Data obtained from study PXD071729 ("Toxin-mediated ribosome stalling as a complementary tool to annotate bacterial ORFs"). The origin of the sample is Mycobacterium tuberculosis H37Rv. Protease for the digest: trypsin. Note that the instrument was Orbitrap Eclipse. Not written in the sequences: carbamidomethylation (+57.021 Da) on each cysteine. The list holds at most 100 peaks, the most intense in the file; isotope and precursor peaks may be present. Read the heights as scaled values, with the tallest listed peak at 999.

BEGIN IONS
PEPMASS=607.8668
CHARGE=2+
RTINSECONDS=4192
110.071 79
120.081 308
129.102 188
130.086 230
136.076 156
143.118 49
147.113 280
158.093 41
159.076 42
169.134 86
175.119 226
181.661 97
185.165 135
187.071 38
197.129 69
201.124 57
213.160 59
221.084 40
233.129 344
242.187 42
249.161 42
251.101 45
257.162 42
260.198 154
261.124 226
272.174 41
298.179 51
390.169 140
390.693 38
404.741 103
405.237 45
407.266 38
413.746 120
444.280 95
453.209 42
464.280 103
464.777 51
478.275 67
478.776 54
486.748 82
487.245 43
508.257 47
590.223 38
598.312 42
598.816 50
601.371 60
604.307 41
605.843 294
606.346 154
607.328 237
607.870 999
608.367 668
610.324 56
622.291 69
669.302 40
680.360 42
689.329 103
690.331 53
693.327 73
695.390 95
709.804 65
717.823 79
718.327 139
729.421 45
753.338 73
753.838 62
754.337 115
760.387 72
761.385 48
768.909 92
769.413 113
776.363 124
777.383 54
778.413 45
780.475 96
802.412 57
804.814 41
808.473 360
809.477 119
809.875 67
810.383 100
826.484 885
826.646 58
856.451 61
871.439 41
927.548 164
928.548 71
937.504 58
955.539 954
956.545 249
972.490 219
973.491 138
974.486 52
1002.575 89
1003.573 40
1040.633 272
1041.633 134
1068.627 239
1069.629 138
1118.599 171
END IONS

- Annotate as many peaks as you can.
  147.113  y1
260.198  y2
407.266  y3
444.280  y7^2
1002.575  y8
213.160  b2
695.390  b6
808.473  b7
404.741  b7^2
955.539  b8
478.275  b8^2
1068.627  b9
129.102  y1-H2O
130.086  y1-NH3
242.187  y2-H2O
185.165  a2
780.475  a7
927.548  a8
1040.633  a9
607.870  precursor^2
120.081  immonium F
478.776  b8^2 M+1
608.367  precursor^2 M+1
809.477  b7 M+1
928.548  a8 M+1
956.545  b8 M+1
1003.573  y8 M+1
1041.633  a9 M+1
1069.629  b9 M+1

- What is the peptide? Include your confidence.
  IVDRPNLFIK (99%)

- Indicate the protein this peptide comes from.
  Transaldolase (tal, P9WG33), residues 134 to 143.

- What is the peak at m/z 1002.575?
  The annotation at m/z 1002.575 is y8, which stands for the last 8 residues (DRPNLFIK), charge 1+.